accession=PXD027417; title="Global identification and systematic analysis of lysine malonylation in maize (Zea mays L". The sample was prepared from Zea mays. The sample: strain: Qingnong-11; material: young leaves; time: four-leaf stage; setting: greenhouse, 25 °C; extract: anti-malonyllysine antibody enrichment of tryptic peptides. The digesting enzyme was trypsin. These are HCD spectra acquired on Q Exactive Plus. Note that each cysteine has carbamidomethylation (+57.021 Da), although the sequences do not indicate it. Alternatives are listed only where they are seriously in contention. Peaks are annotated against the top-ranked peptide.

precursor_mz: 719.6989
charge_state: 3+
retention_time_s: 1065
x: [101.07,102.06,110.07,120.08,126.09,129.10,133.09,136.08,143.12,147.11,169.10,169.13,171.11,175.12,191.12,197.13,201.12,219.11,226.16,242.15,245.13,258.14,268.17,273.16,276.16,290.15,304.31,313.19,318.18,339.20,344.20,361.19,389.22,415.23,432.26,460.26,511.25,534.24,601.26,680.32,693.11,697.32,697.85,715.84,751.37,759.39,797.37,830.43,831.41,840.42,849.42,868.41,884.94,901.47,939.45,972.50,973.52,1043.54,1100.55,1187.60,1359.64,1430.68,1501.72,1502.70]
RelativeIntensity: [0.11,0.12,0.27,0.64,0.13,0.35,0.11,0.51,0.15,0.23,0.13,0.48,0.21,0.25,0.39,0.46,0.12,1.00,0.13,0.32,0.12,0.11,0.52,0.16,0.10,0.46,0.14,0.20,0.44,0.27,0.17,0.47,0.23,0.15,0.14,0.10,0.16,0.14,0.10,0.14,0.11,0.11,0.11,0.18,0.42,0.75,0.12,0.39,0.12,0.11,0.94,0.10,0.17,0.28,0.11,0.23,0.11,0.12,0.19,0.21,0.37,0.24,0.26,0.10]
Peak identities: y1 +K (147.11) | y2 +E (276.16) | y4 +EE (534.24) | y6 +PK (759.39) | y7 +A (830.43) | y8 +A (901.47) | y9 +A (972.50) | y10 +A (1043.54) | y12 +SG (1187.60) | y14 +GD (1359.64) | y14²⁺ (680.32) | y15 +A (1430.68) | y15²⁺ (715.84) | y16 +A (1501.72) | y16²⁺ (751.37) | y18²⁺ +PV (849.42) | y19²⁺ +A (884.94) | b2 +FA (219.11) | b3 +V (318.18) | b4 +A (389.22) | b5 +A (460.26) | y1-H2O (129.10) | y2-H2O (258.14) | y18-H2O²⁺ (840.42) | a2 (191.12) | a5 (432.26) | internal AV-CO (143.12) | internal AP (169.10) | internal PV-CO (169.13) | internal AV (171.11) | internal PV (197.13) | internal PK (226.16) | internal AVA (242.15) | internal APV (268.17) | internal AVAA (313.19) | internal VAAP (339.20) | internal PVAAGD (511.25) | imm E (102.06) | imm F (120.08) | y9 isotope (973.52) | y16 isotope (1502.70)
Ranked matches: {"FAVAAPVAAGDSGAAAAPKEEEK": "99%"}
Modifications: none | Formula: C94H149N25O33 | Calculated monoisotopic mass: 2156.0750 Da | Precursor error: -0.0 ppm | Matched intensity: 74% | Backbone bonds with an ion: 16 of 22 | Measured neutral mass: 2156.075 Da | Order not shown by the fragments: F1-A2, P6-V7, G10-D11, S12-G13, P18-K19